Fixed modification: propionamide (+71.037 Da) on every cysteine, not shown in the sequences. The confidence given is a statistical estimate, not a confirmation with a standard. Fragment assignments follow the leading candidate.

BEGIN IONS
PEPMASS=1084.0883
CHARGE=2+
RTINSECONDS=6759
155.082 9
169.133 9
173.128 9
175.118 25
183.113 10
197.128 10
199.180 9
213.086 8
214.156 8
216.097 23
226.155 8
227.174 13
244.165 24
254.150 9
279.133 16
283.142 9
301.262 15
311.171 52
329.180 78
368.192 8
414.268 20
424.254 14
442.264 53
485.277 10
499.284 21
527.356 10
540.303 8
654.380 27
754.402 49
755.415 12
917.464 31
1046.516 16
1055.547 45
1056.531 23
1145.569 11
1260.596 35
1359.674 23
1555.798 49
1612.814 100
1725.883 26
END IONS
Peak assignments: 155.08 = internal GP; 169.13 = internal PV-CO; 173.13 = a2; 183.11 = b2-H2O; 197.13 = internal PV; 199.18 = internal II-CO; 216.10 = internal SQ; 226.16 = y2-H2O; 227.17 = internal II; 244.17 = y2; 254.15 = internal GPV; 311.17 = b3-H2O; 329.18 = b3; 414.27 = a4; 424.25 = b4-H2O; 442.26 = b4; 754.40 = y7; 917.46 = y8; 1046.52 = y9; 1145.57 = y10; 1260.60 = y11; 1359.67 = y12; 1555.80 = y14; 1612.81 = y15; 1725.88 = y16
Peptide: ISQIIGPVVDVEYPNGELPK (very strong)
Mods: none
Chemical formula: C99H159N23O31
Calculated monoisotopic mass: 2166.1572 Da
Explained intensity: 74%
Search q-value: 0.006
Protein: ATP synthase subunit beta, chloroplastic (atpB, A0A891ZNJ8)
Termini: one end was not made by the enzyme

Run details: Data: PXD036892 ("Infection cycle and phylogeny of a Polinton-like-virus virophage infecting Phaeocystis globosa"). Recorded for this sample: method: Q Exactive HF. Proteins were digested with trypsin. Ion dissociation was performed by HCD.